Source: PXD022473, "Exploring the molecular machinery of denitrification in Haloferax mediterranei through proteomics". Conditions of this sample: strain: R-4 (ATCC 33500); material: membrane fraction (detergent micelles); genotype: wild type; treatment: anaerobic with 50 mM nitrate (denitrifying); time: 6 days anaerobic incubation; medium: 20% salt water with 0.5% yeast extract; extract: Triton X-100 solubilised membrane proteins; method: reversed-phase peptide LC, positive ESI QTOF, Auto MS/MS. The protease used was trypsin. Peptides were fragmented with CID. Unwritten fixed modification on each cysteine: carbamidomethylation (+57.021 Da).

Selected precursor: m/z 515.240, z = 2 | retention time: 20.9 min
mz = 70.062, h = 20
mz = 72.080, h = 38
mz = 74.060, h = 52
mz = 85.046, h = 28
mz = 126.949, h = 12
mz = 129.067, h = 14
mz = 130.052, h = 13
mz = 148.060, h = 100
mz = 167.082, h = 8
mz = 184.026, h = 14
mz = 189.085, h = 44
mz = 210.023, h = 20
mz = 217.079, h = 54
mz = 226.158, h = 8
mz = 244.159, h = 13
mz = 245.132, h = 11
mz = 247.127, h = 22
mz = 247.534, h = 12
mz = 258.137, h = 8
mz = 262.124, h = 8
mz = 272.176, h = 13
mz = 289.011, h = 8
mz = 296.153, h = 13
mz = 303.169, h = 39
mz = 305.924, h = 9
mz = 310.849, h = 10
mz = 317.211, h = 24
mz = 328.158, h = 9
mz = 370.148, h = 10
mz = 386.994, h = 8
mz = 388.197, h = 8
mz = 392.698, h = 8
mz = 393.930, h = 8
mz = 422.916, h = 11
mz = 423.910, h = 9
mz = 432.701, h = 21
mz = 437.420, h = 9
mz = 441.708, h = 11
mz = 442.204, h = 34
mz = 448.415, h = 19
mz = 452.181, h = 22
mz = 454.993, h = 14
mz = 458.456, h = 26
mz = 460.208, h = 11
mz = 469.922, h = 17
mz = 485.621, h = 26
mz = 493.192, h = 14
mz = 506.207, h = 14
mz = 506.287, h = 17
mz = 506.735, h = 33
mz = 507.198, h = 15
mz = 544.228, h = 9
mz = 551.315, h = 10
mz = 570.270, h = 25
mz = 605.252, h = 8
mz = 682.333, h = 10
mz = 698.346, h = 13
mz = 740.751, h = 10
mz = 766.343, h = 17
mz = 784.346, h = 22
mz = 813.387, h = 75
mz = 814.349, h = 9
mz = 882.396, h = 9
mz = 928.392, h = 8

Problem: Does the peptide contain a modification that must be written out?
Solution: No, none to report.

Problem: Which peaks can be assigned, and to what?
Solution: 70.062 (immonium P), 72.080 (immonium V), 74.060 (a1+), 130.052 (y1-H2O+), 148.060 (y1+), 189.085 (a2+), 217.079 (b2+), 247.127 (y2+), 432.701 (b8-H2O++), 441.708 (b8++), 460.208 (b4+), 570.270 (y5+), 813.387 (y7+), 882.396 (b8+)

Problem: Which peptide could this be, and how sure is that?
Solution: {"TDDKPPEVE": "95%"}

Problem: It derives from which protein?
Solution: Amphi-Trp domain-containing protein (HFX_1684, I3R580), residues 103 to 111; number of other genes with the same peptide: 1.

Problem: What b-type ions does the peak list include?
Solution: b2, b4 and b8.

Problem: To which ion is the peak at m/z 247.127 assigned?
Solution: m/z 247.127 is y2+: the last 2 residues (VE), charge 1+.